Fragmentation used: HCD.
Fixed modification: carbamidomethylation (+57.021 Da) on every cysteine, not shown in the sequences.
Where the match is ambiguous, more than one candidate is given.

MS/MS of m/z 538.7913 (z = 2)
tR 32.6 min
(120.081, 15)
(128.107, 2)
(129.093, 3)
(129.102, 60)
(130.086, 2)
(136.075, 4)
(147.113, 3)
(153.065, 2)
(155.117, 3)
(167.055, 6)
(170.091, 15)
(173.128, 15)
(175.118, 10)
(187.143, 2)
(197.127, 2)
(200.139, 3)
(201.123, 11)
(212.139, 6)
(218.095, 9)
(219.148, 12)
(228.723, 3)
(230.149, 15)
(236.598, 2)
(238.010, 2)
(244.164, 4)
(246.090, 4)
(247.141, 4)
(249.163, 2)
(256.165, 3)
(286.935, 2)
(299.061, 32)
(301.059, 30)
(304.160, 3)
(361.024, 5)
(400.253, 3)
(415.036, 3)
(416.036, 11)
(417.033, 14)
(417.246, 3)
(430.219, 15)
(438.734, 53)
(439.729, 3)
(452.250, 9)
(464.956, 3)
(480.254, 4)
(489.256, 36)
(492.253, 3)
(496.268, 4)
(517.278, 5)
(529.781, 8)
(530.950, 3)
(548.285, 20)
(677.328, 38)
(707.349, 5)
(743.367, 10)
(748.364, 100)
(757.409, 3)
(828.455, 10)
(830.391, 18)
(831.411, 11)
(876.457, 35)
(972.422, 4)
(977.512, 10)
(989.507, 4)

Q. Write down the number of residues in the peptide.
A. 9 residues long.

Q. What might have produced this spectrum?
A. VTKAEMLER - high, 99%

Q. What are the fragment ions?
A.
173.128 → a2
175.118 → y1
200.139 → internal-KA
201.123 → b2
212.139 → internal-TK-18
230.149 → internal-TK
304.160 → y2
400.253 → b4
417.246 → y3
430.219 → y7-17(2+)
438.734 → y7(2+)
480.254 → y8-18(2+)
489.256 → y8(2+)
529.781 → parent-18(2+)
548.285 → y4
677.328 → y5
748.364 → y6
876.457 → y7
977.512 → y8

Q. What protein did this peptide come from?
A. Melanoma-associated antigen 4 (MAGEA4, P43358), residues 131 to 139.

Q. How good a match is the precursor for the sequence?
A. -1.4 ppm, based on a calculated m/z of 538.7921.

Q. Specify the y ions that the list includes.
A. y1, y2, y3, y4, y5, y6, y7 and y8.